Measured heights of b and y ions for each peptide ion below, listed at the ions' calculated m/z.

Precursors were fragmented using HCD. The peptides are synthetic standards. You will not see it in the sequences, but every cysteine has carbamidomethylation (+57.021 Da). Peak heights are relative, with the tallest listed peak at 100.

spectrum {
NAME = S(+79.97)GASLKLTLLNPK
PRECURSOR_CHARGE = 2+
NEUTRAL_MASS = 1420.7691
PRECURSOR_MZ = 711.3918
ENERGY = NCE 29
# m/e, height, Annotation
244.166, 100, y2
798.508, 52, y7
563.863, 49, y10++
926.603, 39, y8
627.893, 36, y12++
685.424, 32, y6
358.208, 29, y3
1178.618, 22, b11
1126.719, 16, y10
296.064, 14, b3
471.293, 10, y4
599.382, 10, y11++
1039.687, 10, y9
147.113, 9, y1
383.096, 9, b4
1064.575, 8, b10
463.805, 7, y8++
584.377, 7, y5
951.491, 7, b9
520.347, 5, y9++
737.359, 4, b7
}

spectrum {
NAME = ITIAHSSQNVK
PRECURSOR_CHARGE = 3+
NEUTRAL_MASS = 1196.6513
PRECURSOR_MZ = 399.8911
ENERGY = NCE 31
# m/e, height, Annotation
400.206, 100, y7++
662.347, 99, y6
435.725, 81, y8++
542.791, 67, y10++
870.443, 60, y8
215.139, 51, b2
799.406, 40, y7
492.267, 32, y9++
147.113, 31, y1
575.315, 25, y5
360.224, 11, y3
246.181, 10, y2
488.283, 6, y4
}

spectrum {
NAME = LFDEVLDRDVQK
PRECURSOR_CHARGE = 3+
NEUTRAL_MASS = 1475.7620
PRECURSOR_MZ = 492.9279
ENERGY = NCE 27
# m/e, height, Annotation
608.812, 100, y10++
682.346, 59, y11++
551.299, 14, y9++
261.160, 9, b2
486.777, 7, y8++
147.113, 5, y1
374.240, 5, y3
437.243, 3, y7++
645.368, 3, y5
873.479, 3, y7
275.171, 2, y2
376.187, 2, b3
760.395, 2, y6
}

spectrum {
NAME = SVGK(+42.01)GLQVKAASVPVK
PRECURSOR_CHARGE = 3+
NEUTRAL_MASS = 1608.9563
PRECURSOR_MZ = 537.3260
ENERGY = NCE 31
# m/e, height, Annotation
712.435, 100, y14++
598.872, 29, y12++
343.234, 19, y3
187.108, 12, b2
1081.636, 7, b11
147.113, 6, y1
671.409, 6, y7
683.924, 6, y13++
799.504, 5, y8
898.572, 4, y9
570.361, 3, y11++
600.372, 3, y6
1026.631, 3, y10
513.819, 2, y10++
529.334, 2, y5
1196.736, 2, y12
400.255, 1, y8++
414.235, 1, b4
761.969, 1, y15++
}

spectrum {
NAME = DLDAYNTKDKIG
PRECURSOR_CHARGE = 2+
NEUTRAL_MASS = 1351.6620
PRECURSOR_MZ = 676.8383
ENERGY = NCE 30
# m/e, height, Annotation
344.145, 100, b3
229.118, 66, b2
415.182, 45, b4
639.322, 40, b11++
775.431, 38, y7
938.494, 38, y8
562.783, 35, y10++
1124.558, 32, y10
1164.553, 26, b10
189.123, 25, y2
1009.531, 24, y9
505.269, 22, y9++
661.388, 18, y6
1036.458, 16, b9
560.340, 13, y5
578.246, 11, b5
619.325, 11, y11++
317.218, 10, y3
432.245, 10, y4
582.780, 10, b10++
469.751, 8, y8++
388.219, 5, y7++
692.289, 4, b6
793.336, 4, b7
}

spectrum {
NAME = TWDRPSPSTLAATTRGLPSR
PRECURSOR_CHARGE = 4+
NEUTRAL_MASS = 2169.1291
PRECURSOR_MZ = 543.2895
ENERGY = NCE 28
# m/e, height, Annotation
628.341, 100, y18+++
515.294, 57, y10++
622.359, 30, y12++
690.368, 29, y19+++
571.836, 27, y11++
479.775, 26, y9++
665.875, 17, y13++
714.402, 14, y14++
743.347, 14, b6
589.999, 12, y17+++
288.134, 10, b2
476.604, 8, y14+++
444.257, 5, y8++
175.119, 4, y1
372.177, 4, b6++
464.220, 4, b8++
514.743, 4, b9++
1028.480, 4, b9
381.560, 3, y11+++
571.285, 3, b10++
757.918, 3, y15++
927.432, 3, b8
420.704, 2, b7++
559.262, 2, b4
606.804, 2, b11++
656.315, 2, b5
806.444, 2, y16++
280.135, 1, b4++
}

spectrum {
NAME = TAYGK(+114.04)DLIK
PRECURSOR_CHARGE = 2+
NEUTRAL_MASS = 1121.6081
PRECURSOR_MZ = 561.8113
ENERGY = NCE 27
# m/e, height, Annotation
950.531, 100, y7
475.769, 90, y7++
787.467, 59, y6
173.092, 41, b2
147.113, 17, y1
511.287, 12, y8++
730.446, 8, y5
336.155, 7, b3
488.308, 7, y4
976.510, 7, b8
1021.568, 6, y8
260.197, 4, y2
373.281, 4, y3
863.426, 4, b7
635.315, 2, b5
750.342, 2, b6
}

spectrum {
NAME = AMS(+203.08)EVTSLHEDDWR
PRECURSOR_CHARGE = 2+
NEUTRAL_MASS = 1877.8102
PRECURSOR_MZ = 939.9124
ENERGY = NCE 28
# m/e, height, Annotation
838.874, 100, y12++
361.198, 53, y2
1676.740, 26, y12
857.354, 25, y6
1158.517, 20, y9
1057.470, 16, y8
720.295, 8, y5
970.438, 8, y7
1159.530, 7, b9
476.225, 6, y3
203.085, 5, b2
629.297, 5, y10++
1257.586, 5, y10
175.119, 4, y1
591.252, 4, y4
529.239, 2, y8++
579.762, 2, y9++
693.818, 2, y11++
}

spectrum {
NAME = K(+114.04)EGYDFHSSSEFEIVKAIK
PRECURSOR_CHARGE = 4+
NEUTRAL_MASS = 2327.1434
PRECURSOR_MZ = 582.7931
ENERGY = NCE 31
# m/e, height, Annotation
558.397, 100, y5
691.286, 85, b11++
671.481, 79, y6
829.342, 66, b13++
652.995, 65, y17+++
669.369, 63, y12++
541.291, 58, y14+++
459.329, 53, y4
147.113, 51, y1
764.821, 51, b12++
707.299, 43, b5
336.244, 39, y6++
690.325, 39, b17+++
800.524, 38, y7
331.234, 34, y3
372.188, 27, b2
474.300, 26, y8++
582.337, 23, y10++
492.268, 22, y13+++
854.368, 21, b6
496.217, 18, b7++
279.702, 17, y5++
260.197, 16, y2
737.899, 16, y13++
885.884, 16, b14++
625.853, 15, y11++
947.592, 12, y8
626.765, 11, b10++
539.733, 8, b8++
592.273, 8, b4
696.009, 8, y18+++
400.766, 7, y7++
579.633, 7, y15+++
935.418, 7, b15++
868.946, 6, y15++
728.020, 5, b18+++
429.209, 4, b3
538.821, 4, y9++
633.988, 4, y16+++
950.478, 4, y16++
978.989, 4, y17++
1076.635, 4, y9
1163.667, 3, y10
}

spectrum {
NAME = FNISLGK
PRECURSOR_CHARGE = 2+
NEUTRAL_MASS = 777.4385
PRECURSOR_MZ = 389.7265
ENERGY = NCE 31
# m/e, height, Annotation
204.134, 100, y2
404.250, 85, y4
262.119, 64, b2
517.334, 46, y5
317.218, 41, y3
631.377, 39, y6
147.113, 21, y1
375.203, 2, b3
462.235, 2, b4
}

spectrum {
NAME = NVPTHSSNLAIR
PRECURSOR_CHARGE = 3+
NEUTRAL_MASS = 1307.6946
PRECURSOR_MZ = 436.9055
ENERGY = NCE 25
# m/e, height, Annotation
548.299, 100, y10++
449.249, 29, y8++
760.431, 13, y7
214.119, 12, b2
499.773, 11, y9++
359.240, 6, y3
673.399, 5, y6
897.490, 5, y8
175.119, 2, y1
288.203, 2, y2
472.324, 2, y4
586.367, 2, y5
998.538, 1, y9
}

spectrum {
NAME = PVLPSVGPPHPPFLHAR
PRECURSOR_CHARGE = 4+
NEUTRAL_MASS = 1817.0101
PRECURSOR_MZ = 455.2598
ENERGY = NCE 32
# m/e, height, Annotation
837.473, 100, y7
419.240, 66, y7++
197.128, 64, b2
613.333, 43, y11++
584.822, 34, y10++
706.383, 34, y13++
310.213, 33, b3
740.420, 28, y6
494.297, 27, b5
409.224, 19, y11+++
370.714, 16, y6++
1071.585, 16, y9
662.867, 15, y12++
175.119, 13, y1
503.609, 13, y14+++
383.215, 12, y3
487.770, 11, y8++
536.296, 10, y9++
754.910, 10, y14++
974.532, 9, y8
496.299, 8, y4
246.156, 6, y2
643.367, 6, y5
390.217, 5, y10+++
407.265, 5, b4
650.387, 5, b7
192.111, 4, y3++
322.187, 3, y5++
325.515, 2, y8+++
357.866, 2, y9+++
491.279, 1, b10++
}